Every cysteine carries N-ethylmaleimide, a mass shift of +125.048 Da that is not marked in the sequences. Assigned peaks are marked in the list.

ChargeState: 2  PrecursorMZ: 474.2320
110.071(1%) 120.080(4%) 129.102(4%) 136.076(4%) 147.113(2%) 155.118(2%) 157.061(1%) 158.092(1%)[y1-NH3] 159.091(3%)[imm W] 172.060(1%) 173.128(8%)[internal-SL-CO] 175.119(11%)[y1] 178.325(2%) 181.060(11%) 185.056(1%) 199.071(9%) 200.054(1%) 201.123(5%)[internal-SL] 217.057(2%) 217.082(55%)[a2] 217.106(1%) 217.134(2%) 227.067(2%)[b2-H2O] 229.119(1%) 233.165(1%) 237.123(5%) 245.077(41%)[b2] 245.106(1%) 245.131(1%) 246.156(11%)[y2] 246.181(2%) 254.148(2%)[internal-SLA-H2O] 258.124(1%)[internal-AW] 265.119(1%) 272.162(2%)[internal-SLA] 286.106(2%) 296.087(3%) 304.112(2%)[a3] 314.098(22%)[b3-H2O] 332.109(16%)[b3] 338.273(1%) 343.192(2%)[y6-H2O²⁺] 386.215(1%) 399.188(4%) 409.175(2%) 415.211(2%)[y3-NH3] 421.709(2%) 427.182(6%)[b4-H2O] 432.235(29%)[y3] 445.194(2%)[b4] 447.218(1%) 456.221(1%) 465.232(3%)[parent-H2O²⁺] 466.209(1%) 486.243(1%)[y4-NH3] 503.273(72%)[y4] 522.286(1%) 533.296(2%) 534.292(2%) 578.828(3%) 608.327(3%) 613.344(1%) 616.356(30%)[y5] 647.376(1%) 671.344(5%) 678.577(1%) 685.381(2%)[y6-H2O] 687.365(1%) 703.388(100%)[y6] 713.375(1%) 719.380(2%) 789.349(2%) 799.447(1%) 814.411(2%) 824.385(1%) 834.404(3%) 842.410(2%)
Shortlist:
* DESLAWAR - 0.99
Molecular formula: C41H62N12O14
Calculated monoisotopic mass: 946.4508 Da
Matched intensity: 79%
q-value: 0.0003
Residues the ladder does not order: D1-E2

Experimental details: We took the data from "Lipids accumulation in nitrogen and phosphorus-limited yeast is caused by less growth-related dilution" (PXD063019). Species listed for the study: Yarrowia lipolytica and Rhodotorula toruloides. The protease here was trypsin. Fragmentation technique: HCD.